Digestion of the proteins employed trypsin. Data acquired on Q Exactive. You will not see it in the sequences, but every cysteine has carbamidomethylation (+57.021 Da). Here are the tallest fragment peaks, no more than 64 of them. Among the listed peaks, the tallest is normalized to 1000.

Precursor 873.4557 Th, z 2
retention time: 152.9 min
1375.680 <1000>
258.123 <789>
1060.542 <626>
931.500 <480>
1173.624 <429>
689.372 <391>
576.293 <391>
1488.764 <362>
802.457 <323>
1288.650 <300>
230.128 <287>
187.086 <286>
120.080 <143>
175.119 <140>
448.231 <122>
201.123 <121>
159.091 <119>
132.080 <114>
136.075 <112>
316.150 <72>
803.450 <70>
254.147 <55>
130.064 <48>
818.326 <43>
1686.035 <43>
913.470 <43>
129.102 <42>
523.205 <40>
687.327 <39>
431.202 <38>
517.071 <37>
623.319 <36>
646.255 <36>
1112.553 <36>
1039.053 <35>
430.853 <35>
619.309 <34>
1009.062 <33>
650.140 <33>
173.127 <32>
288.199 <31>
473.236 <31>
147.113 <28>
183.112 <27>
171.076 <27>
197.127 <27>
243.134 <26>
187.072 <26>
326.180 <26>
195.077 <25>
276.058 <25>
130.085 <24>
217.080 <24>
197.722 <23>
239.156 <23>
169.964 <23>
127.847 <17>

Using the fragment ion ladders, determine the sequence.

Given a precursor m/z of 873.4557 and a charge of 2+, the neutral mass equals 1744.897 Da.

Beginning at water plus a proton (19.018), read the y ions from the C-terminus:
y1 175.119: +156.101 = R
y2 288.199: +113.080 = L/I
y3 448.231: +160.032 = C(+57.02)
y4 576.293: +128.062 = Q
y5 689.372: +113.079 = L/I
y6 802.457: +113.085 = L/I
y7 931.500: +129.043 = E
y8 1060.542: +129.042 = E
y9 1173.624: +113.082 = L/I
y10 1288.650: +115.026 = D
y11 1375.680: +87.030 = S
y12 1488.764: +113.084 = L/I
The gap from the last y ion to the whole peptide (MH+) is 257.14, which corresponds to a gap, perhaps E + K, or R + T

That gives [gap 257.14]LSDLEELLQCLR; these steps do not settle the rest. Leu and Ile weigh the same, so both are written L.

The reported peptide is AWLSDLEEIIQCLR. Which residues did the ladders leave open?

The gap of 257.14 is AW, calculated 257.116.
Calculated mass 1744.882 Da; observed 1744.897 Da.

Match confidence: 0.90
Explained peaks: Imm-W (159.091), int(LS-CO) (173.127), y(1) (175.119), int(LS-H2O) (183.112), int(LS) (201.123), a(2) (230.128), int(LE) (243.134), b(2) (258.123), y(2) (288.199), int(LSD) (316.150), y(3)-NH3 (431.202), y(3) (448.231), y(4) (576.293), y(5) (689.372), y(6) (802.457), y(7) (931.500), y(8) (1060.542), y(9) (1173.624), y(10) (1288.650), y(11) (1375.680), y(12) (1488.764)